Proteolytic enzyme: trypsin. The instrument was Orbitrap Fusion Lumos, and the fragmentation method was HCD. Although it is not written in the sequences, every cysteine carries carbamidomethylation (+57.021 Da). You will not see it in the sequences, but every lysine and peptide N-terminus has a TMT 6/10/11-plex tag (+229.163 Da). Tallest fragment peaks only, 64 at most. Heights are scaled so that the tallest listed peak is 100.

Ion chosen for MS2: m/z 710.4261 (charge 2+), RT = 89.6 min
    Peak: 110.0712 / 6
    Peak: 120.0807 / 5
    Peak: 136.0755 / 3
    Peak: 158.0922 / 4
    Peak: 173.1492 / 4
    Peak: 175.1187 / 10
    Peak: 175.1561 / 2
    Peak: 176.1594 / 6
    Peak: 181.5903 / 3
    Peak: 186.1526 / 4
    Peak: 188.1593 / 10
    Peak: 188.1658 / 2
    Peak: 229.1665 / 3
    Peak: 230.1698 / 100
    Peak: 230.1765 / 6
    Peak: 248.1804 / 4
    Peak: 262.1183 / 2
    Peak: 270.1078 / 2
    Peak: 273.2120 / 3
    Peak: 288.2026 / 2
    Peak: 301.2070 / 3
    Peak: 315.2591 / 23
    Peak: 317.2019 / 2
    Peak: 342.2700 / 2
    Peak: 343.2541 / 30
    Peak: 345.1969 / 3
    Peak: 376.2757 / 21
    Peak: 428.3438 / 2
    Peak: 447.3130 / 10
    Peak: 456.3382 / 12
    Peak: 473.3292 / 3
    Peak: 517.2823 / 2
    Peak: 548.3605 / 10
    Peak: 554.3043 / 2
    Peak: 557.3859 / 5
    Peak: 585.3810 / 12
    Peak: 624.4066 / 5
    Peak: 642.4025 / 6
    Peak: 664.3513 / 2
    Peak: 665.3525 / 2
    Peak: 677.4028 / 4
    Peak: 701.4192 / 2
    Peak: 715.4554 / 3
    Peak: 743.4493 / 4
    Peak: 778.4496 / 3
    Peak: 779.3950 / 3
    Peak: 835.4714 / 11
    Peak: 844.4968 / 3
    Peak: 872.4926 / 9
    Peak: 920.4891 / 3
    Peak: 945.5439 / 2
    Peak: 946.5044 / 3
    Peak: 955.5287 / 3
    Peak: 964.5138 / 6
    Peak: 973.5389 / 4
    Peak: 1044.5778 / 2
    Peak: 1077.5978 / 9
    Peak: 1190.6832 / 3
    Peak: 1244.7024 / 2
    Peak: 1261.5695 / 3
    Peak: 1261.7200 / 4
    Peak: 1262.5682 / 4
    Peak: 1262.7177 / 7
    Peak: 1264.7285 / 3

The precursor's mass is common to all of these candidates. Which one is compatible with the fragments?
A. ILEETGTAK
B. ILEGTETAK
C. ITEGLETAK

Final answer: B, ILEGTETAK. Matched b and y ion counts: 12 for A, 16 for B and 10 for C.

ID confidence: 0.99
Matched peaks:
230.1698: tag ion
315.2591: a1
343.2541: b1
376.2757: y1
428.3438: a2
447.3130: y2
456.3382: b2
548.3605: y3
557.3859: a3
585.3810: b3
642.4025: b4
677.4028: y4
701.4192: parent-H2O++
715.4554: a5
743.4493: b5
778.4496: y5
835.4714: y6
844.4968: a6
872.4926: b6
945.5439: a7
946.5044: y7-H2O
955.5287: b7-H2O
964.5138: y7
973.5389: b7
1044.5778: b8
1077.5978: y8